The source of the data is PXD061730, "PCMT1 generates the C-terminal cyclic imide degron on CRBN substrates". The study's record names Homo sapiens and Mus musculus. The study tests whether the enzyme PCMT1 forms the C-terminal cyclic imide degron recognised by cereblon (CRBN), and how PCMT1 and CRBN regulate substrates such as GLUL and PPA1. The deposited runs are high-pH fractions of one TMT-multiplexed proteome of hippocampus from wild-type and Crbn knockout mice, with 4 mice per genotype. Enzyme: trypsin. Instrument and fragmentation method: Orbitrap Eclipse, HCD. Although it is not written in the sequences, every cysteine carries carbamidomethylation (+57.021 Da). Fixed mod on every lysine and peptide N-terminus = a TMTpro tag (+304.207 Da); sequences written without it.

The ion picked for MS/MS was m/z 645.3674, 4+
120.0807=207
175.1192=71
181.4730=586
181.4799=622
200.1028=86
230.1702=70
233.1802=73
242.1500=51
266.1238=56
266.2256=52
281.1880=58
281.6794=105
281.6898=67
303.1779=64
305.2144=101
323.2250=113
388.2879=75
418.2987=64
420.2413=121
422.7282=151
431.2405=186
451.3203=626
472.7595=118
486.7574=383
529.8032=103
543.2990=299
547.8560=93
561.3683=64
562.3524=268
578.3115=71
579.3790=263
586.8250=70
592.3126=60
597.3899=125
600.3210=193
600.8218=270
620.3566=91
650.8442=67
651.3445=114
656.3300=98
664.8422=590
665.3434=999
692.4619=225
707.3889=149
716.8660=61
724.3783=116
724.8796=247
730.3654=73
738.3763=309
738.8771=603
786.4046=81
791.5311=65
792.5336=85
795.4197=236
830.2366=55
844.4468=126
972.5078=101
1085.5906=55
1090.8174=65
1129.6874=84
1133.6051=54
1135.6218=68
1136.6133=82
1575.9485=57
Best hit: DLSSHQLNEFLAQVLQK, probability 0.99
Molecular formula: C103[13C]14H190N26[15N]4O34
Calculated mass: 2577.4412 Da
Mass error: -0.3 ppm
Backbone bonds with an ion: 13 of 16
From protein: Leukotriene A-4 hydrolase (Lta4h, P24527)
Protein positions: 494-510
Taxon: Mus musculus
Order taken from the database: L2-S3, L11-Q13
Peak identities: imm. F at 120.0807; internal-AQ at 200.1028; internal-QL at 242.1500; internal-HQ at 266.1238; y2-NH3²⁺ at 281.6794; whole tag at 305.2144; b1 at 420.2413; b5²⁺ at 422.7282; y1 at 451.3203; b6²⁺ at 486.7574; b7²⁺ at 543.2990; y2-H2O at 561.3683; y2-NH3 at 562.3524; y2 at 579.3790; b8²⁺ at 600.3210; b8²⁺+i at 600.8218; b3 at 620.3566; b9-NH3²⁺ at 656.3300; b9²⁺ at 664.8422; y3 at 692.4619; b4 at 707.3889; b10²⁺ at 738.3763; b11-NH3²⁺ at 786.4046; y4 at 791.5311; b5 at 844.4468; b6 at 972.5078; b7 at 1085.5906